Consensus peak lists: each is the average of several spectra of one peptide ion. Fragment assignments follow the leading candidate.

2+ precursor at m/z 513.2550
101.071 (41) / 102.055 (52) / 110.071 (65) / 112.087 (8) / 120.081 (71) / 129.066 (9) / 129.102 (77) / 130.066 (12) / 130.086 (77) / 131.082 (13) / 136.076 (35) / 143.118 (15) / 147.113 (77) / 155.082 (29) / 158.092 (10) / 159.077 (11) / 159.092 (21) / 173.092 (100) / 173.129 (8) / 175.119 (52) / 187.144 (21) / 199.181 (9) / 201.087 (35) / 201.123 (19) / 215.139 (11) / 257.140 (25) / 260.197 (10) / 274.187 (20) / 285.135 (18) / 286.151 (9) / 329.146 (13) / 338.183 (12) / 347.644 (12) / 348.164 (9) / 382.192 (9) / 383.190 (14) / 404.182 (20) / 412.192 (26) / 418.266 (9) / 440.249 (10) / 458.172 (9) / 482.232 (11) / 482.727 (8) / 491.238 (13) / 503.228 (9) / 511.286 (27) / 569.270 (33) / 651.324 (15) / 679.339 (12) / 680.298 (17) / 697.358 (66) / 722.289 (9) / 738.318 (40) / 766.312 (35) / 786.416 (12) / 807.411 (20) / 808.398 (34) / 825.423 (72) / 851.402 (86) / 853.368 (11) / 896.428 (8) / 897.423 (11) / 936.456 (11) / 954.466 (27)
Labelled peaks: 440.249 (y4), 511.286 (y5 +A), 697.358 (y6 +W), 825.423 (y7 +Q), 954.466 (y8 +E), 201.087 (b2 +AE), 329.146 (b3 +Q), 807.411 (y7-H2O), 808.398 (y7-NH3), 936.456 (y8-H2O), 173.092 (a2), 101.071 (Imm-Q), 102.055 (Imm-E), 159.092 (Imm-W)
Peptide matches:
1) AEQWATGLK plus a sodium ion in place of a proton (+21.982 Da), site not determined, 0.99
Species: Escherichia coli

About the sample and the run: The sample derives from Escherichia coli. Which fragmentation method? HCD.